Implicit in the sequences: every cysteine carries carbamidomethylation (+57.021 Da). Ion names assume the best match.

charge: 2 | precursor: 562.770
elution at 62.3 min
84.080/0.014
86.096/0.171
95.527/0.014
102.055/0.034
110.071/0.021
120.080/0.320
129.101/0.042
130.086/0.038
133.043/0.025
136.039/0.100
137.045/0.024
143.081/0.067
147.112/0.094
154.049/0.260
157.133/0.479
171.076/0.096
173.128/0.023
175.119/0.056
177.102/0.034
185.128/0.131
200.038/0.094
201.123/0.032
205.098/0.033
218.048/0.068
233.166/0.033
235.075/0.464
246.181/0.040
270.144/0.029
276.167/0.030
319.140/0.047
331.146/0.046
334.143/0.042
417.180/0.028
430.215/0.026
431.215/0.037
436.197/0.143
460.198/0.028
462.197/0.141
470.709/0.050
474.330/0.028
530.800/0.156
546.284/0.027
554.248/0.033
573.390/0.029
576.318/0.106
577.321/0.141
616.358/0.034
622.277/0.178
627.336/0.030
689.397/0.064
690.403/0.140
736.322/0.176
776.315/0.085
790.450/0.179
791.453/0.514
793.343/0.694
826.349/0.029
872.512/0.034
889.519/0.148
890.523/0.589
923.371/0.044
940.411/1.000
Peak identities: {"175.119": "y1 +R", "276.167": "y2 +T", "436.197": "y3 +C", "622.277": "y4 +W", "736.322": "y5 +N", "793.343": "y6 +G", "940.411": "y7 +F", "470.709": "y7++", "185.128": "b2 +AI", "776.315": "y6-NH3", "462.197": "y7-NH3++", "157.133": "a2", "177.102": "int. FG-CO", "205.098": "int. FG", "319.140": "int. FGN", "86.096": "L/I immonium", "120.080": "F immonium", "133.043": "C(cam) immonium"}
Top candidate: AIFGNWCTR [confident, 99%]
Modified residues: only the fixed ones | Molecular formula: C50H73N15O13S | Calculated mass: 1123.5233 Da | Share of listed intensity explained: 48% | Backbone bonds with an ion: 7 of 8 | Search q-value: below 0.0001 | Organism: Toxoplasma gondii | Observed mass: 1123.525 Da | Residues the ladder does not order: A1-I2

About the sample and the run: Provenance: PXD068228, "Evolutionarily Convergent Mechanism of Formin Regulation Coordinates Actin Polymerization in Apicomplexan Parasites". Species of origin: Toxoplasma gondii ME49. The sample: strain: ME49; extract: in-gel tryptic digest. Digestion was done with trypsin. Analysis was carried out on Orbitrap Eclipse.